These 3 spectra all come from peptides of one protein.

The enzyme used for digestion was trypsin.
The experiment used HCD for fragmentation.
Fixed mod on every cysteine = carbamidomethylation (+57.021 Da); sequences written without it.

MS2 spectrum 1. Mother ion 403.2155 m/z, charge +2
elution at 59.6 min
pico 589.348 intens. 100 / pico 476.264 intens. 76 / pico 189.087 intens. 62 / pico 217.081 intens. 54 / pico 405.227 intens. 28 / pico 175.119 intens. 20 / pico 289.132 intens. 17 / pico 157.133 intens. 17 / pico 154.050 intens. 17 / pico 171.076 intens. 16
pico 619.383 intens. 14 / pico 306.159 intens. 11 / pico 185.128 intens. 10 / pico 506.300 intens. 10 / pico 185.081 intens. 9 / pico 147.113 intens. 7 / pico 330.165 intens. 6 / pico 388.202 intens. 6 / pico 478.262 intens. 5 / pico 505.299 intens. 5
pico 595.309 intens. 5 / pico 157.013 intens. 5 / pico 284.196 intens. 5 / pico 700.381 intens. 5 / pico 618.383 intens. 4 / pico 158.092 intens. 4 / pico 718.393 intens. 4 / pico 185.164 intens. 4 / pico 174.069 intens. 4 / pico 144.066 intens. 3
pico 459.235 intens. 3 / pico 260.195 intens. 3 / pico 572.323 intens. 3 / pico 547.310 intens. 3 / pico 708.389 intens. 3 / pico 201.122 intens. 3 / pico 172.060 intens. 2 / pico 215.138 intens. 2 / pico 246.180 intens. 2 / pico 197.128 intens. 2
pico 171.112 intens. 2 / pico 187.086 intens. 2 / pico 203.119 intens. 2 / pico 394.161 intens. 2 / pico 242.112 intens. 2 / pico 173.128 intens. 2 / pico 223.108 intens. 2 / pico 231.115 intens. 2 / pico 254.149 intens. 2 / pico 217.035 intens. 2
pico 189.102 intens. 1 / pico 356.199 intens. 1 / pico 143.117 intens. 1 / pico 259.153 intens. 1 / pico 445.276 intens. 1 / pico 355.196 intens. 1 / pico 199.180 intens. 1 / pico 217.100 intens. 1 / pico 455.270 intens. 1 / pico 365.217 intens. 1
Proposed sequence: SELAVMR, probability 0.99
Fragment assignments: internal AV-CO at 143.117, internal LA-CO at 157.133, y1-NH3 at 158.092, internal AV at 171.112, y1 at 175.119, internal LA at 185.128, a2 at 189.087, internal VM-CO at 203.119, b2 at 217.081, internal VM at 231.115, internal LAV at 284.196, y2-NH3 at 289.132, y2 at 306.159, b3 at 330.165, y3-NH3 at 388.202, y3 at 405.227, y4-NH3 at 459.235, y4 at 476.264, y5-NH3 at 572.323, y5 at 589.348, y6-H2O at 700.381, y6 at 718.393

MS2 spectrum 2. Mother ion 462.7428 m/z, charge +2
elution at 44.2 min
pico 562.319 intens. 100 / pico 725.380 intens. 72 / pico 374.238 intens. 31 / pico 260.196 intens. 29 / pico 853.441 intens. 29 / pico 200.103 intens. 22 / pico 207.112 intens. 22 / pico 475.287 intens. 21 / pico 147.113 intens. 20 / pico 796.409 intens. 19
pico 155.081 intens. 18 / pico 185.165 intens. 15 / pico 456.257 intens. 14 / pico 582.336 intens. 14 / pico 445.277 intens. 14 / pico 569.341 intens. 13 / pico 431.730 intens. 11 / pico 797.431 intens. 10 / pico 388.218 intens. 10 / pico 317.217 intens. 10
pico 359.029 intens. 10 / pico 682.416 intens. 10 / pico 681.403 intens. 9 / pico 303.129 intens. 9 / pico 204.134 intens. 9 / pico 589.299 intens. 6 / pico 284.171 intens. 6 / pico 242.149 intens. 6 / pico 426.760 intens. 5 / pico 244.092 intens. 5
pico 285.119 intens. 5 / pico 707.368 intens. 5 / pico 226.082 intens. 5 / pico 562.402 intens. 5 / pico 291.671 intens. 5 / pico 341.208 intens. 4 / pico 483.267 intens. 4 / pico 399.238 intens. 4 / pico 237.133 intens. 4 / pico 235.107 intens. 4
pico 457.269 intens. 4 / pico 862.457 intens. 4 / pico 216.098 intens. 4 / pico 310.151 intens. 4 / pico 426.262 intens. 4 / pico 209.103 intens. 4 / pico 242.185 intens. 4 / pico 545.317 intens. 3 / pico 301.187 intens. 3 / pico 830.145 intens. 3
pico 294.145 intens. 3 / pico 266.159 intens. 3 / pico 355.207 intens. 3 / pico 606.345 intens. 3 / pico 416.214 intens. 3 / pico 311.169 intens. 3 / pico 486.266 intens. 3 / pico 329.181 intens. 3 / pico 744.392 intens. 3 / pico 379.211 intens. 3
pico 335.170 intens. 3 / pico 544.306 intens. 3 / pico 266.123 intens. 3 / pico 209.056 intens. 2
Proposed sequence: AGAYSTGGIK, probability 0.99
Fragment assignments: y1 at 147.113, b3 at 200.103, internal AY-CO at 207.112, internal TGG at 216.098, internal AY at 235.107, y2-H2O at 242.185, y2 at 260.196, internal STGG at 303.129, y3 at 317.217, internal TGGI at 329.181, y4 at 374.238, y5 at 475.287, y6-H2O at 544.306, y6 at 562.319, y7-H2O at 707.368, y7 at 725.380, y9 at 853.441
Another precursor seems to contribute: AGIVHAGIGK/2 at m/z 461.78, with y2 at 204.134, b3 at 242.149, y5 at 445.277, y6 at 582.336, y7 at 681.403

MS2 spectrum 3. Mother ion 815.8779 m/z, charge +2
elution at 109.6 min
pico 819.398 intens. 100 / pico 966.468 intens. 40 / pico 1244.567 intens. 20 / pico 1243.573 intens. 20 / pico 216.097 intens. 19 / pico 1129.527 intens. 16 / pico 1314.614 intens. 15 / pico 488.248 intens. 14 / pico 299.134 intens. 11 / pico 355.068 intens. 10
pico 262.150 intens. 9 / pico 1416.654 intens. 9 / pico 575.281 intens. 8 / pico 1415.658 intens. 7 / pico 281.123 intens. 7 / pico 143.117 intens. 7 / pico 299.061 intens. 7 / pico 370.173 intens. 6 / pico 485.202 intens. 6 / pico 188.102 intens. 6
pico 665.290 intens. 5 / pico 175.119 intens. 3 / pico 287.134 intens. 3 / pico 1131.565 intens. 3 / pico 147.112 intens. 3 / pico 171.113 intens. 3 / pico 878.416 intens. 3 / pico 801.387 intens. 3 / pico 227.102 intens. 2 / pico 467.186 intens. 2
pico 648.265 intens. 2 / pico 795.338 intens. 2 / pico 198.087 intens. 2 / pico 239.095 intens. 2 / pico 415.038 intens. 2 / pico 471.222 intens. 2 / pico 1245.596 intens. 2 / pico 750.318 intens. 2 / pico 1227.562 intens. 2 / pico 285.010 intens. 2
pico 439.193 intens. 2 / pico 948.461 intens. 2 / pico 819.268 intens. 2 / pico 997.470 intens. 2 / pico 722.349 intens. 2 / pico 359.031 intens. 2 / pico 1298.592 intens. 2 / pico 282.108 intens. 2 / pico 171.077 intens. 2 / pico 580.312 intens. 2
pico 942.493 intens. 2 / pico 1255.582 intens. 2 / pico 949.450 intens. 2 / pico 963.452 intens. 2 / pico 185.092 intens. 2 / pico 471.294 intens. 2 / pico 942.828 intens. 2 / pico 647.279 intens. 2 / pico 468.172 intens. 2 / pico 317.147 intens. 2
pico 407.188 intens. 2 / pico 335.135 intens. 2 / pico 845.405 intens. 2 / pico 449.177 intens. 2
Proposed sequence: NTTANYFPFSPESR, probability 0.99
Fragment assignments: y1 at 175.119, internal SP at 185.092, a2 at 188.102, b2-H2O at 198.087, b2 at 216.097, internal PE at 227.102, y2 at 262.150, internal TAN at 287.134, b3-H2O at 299.134, b3 at 317.147, b4-H2O at 370.173, y4-NH3 at 471.222, b5-NH3 at 485.202, y4 at 488.248, y5 at 575.281, b6-H2O at 647.279, b6-NH3 at 648.265, b6 at 665.290, y6 at 722.349, b7-NH3 at 795.338, y7-H2O at 801.387, y7 at 819.398, y8-H2O at 948.461, y8-NH3 at 949.450, y8 at 966.468, y9 at 1129.527, y10 at 1243.573, y10 iso1 at 1244.567, y11 at 1314.614, y12 at 1415.658, y12 iso1 at 1416.654

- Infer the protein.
  Uncharacterized protein (B9G79_00800, A0A1Z3N400, Bdellovibrio bacteriovorus).

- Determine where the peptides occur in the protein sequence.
  AGAYSTGGIK (98-107), NTTANYFPFSPESR (195-208), SELAVMR (340-346).

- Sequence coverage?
  Residue count: 31 covered of 417 total (7%).